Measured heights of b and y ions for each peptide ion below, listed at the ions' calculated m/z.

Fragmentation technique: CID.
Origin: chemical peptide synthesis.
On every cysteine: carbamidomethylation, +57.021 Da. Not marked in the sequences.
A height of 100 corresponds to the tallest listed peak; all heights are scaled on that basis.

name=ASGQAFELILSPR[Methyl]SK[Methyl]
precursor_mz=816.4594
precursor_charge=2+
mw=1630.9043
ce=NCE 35
    peak_mz  norm. int.         ion
    248.160           1          y2
    344.156           4          b4
    415.194           5          b5
    418.277           2          y3
    471.311           2      y8(2+)
    515.330          47          y4
    535.832           2      y9(2+)
    562.262           4          b6
    602.362         100          y5
    609.366           7     y10(2+)
    644.885          20     y11(2+)
    691.305           7          b7
    708.914           5     y12(2+)
    715.446          94          y6
    736.399           2     b14(2+)
    737.425          30     y13(2+)
    780.941           8     y14(2+)
    804.389          11          b8
    828.530          49          y7
    917.473          24          b9
    941.614          50          y8
   1030.557          14         b10
   1070.657          39          y9
   1117.589           5         b11
   1217.725          31         y10
   1288.762          12         y11
   1384.758           2         b13
   1416.821           4         y12
   1471.790           3         b14

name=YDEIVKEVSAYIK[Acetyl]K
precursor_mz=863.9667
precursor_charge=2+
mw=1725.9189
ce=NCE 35
    peak_mz  norm. int.         ion
    279.098          11          b2
    317.218          22          y2
    408.140          29          b3
    430.302          12          y3
    439.219           1      b7(2+)
    521.224          21          b4
    532.269           1      b9(2+)
    554.324           6      y9(2+)
    567.787           1     b10(2+)
    593.366          22          y4
    603.858           6     y10(2+)
    620.293          16          b5
    660.400          13     y11(2+)
    664.403          20          y5
    705.861           1     b12(2+)
    724.922          84     y12(2+)
    748.388           4          b6
    751.435          59          y6
    782.435           7     y13(2+)
    790.914           9     b13(2+)
    850.503          42          y7
    877.430          14          b7
    976.499          34          b8
    979.546          91          y8
   1063.531           9          b9
   1107.641         100          y9
   1134.568          14         b10
   1206.709          55         y10
   1297.631          17         b11
   1319.793           6         y11
   1410.715          22         b12
   1448.836           1         y12
   1563.863           2         y13
   1580.821          14         b13

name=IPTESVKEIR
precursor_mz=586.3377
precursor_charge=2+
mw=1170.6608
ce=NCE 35
    peak_mz  norm. int.         ion
    211.144           1          b2
    288.203          25          y2
    312.192           1          b3
    366.224           1      y6(2+)
    417.246           4          y3
    430.745           2      y7(2+)
    441.234           2          b4
    481.269          12      y8(2+)
    528.266           2          b5
    529.796         100      y9(2+)
    545.341           7          y4
    627.335           1          b6
    644.409           3          y5
    731.441           9          y6
    755.430           3          b7
    860.484           6          y7
    884.472          16          b8
    961.531          13          y8
    997.556           2          b9
   1058.584           3          y9

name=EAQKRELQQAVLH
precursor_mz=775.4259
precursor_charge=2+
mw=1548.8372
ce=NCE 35
    peak_mz  norm. int.         ion
    269.161          32          y2
    368.229          12          y3
    428.238           3      b7(2+)
    439.266           9          y4
    457.241           3          b4
    469.259           3      y8(2+)
    492.267           6      b8(2+)
    547.309          14      y9(2+)
    556.296          10      b9(2+)
    567.325          12          y5
    591.815          13     b10(2+)
    611.357           9     y10(2+)
    613.342          16          b5
    641.349          49     b11(2+)
    675.386          29     y11(2+)
    695.383          17          y6
    697.891          87     b12(2+)
    710.905          38     y12(2+)
    742.384          10          b6
    808.468           9          y7
    855.468          16          b7
    937.510           4          y8
    983.527          25          b8
   1093.611           9          y9
   1111.585          19          b9
   1182.623          26         b10
   1221.706           4         y10
   1281.691          99         b11
   1394.775         100         b12

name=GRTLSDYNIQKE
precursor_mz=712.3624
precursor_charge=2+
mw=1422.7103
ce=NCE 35
    peak_mz  norm. int.         ion
    276.155          21          y2
    404.214           8          y3
    428.262           4          b4
    454.217           3      b8(2+)
    510.759           8      b9(2+)
    515.294           5          b5
    517.298           5          y4
    574.788           3     b10(2+)
    630.321          87          b6
    631.341          18          y5
    638.836           6     b11(2+)
    793.384          14          b7
    794.404          46          y6
    907.427          38          b8
    909.431           3          y7
    996.463           3          y8
   1020.511          72          b9
   1109.547           1          y9
   1148.569         100         b10
   1210.595           3         y10
   1276.664           2         b11

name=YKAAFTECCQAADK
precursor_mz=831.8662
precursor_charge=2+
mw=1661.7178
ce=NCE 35
    peak_mz  norm. int.         ion
    262.140           5          y2
    292.166          17          b2
    333.177           5          y3
    363.203           9          b3
    404.214           7          y4
    434.240          12          b4
    532.273           3          y5
    541.716           1      y9(2+)
    581.308          21          b5
    615.250           2     y10(2+)
    665.781           3     b11(2+)
    682.356          11          b6
    686.287           2     y12(2+)
    692.303          13          y6
    701.300           1     b12(2+)
    750.334          27     y13(2+)
    758.813          20     b13(2+)
    811.398          17          b7
    852.334          33          y7
    971.429           8          b8
    981.376          36          y8
   1082.424         100          y9
   1131.460           6          b9
   1229.493          76         y10
   1259.518          11         b10
   1300.530          50         y11
   1330.555          16         b11
   1371.567          99         y12
   1401.593          17         b12
   1499.662           1         y13
   1516.620          17         b13

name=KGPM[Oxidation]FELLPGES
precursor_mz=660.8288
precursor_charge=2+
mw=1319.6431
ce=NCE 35
    peak_mz  norm. int.         ion
    389.167          57          y4
    502.251           4          y5
    515.276           1      b9(2+)
    608.308          28     b11(2+)
    819.407           5          b7
    932.491         100          b8

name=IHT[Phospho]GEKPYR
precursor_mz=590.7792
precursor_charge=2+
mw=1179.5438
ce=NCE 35
    peak_mz  norm. int.         ion
    175.119           3          y1
    251.150          87          b2
    309.618           1      b5(2+)
    338.182           2          y2
    346.690           4      y5(2+)
    373.665           3      b6(2+)
    375.201           2      y6(2+)
    432.164          25          b3
    435.235          53          y3
    465.708           4      y7(2+)
    489.186           2          b4
    503.723           4      b8(2+)
    534.237          46      y8(2+)
    563.330          44          y4
    618.228          25          b5
    692.373           4          y5
    746.323          23          b6
    749.394         100          y6
    930.408          32          y7
   1006.439           5          b8

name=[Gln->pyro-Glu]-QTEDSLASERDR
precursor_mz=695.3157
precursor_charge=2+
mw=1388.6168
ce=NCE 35
    peak_mz  norm. int.         ion
    290.146           2          y2
    342.130           2          b3
    367.183           2      y6(2+)
    423.725           2      y7(2+)
    446.247           2          y3
    457.157           3          b4
    467.241         100      y8(2+)
    524.755          13      y9(2+)
    544.189           9          b5
    575.290           1          y4
    639.800           7     y11(2+)
    657.273           1          b6
    662.322           2          y5
    728.310           2          b7
    733.359           1          y6
   1100.485           2         b10
   1215.512          20         b11